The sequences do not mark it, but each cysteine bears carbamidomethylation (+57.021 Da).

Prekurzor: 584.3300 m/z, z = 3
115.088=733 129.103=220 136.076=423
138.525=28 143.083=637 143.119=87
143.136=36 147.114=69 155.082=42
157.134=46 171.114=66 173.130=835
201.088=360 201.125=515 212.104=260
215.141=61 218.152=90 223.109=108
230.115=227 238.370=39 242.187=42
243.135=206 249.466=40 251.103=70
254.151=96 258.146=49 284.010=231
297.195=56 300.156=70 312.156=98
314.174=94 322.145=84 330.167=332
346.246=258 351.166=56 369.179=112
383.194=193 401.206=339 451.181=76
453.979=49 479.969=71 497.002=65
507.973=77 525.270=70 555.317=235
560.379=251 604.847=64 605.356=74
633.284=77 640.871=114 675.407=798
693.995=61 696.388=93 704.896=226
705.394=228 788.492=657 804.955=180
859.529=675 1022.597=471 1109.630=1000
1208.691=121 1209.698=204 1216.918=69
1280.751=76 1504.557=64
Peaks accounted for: 1109.63 y10+, 675.41 y6+, 115.09 a2+, 859.53 y8+, 788.49 y7+, 143.08 b2+, 201.13 y2-NH3+, 1022.60 y9+, 136.08 imm. Y, 201.09 internal EA, 401.21 internal ASLE, 330.17 internal SLE, 212.10 b3-H2O+, 346.25 y3+, 560.38 y5+, 555.32 y10++, 705.39 y13++ isotope, 230.12 b3+, 704.90 y13++, 129.10 y1-H2O+, 243.14 internal LE, 804.96 y15++, 1208.69 y11+, 223.11 internal SY-CO, 312.16 internal SLE-H2O, 314.17 internal LEA, 696.39 y13-NH3++, 218.15 y2+, 143.12 internal AV-CO, 251.10 internal SY, 525.27 b6-H2O+, 300.16 internal EAV, 147.11 y1+, 171.11 internal AV, 604.85 y11++, 215.14 internal TL, 258.15 internal AVS, 242.19 internal LK
Candidate: AASLEAVSYAIDTLKAK - firm, 99%
PTMs: none | Chemical formula: C78H131N19O26 | Calculated mass: 1749.9513 Da | Source protein: Molybdopterin synthase catalytic subunit (MOCS2, O96007) | Residues: 145-161 | Neutral mass: 1749.968 Da | Residues the ladder does not order: E5-A6, T13-L14

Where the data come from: The sample was taken from Homo sapiens. Protease: trypsin. Method used for fragmentation: HCD.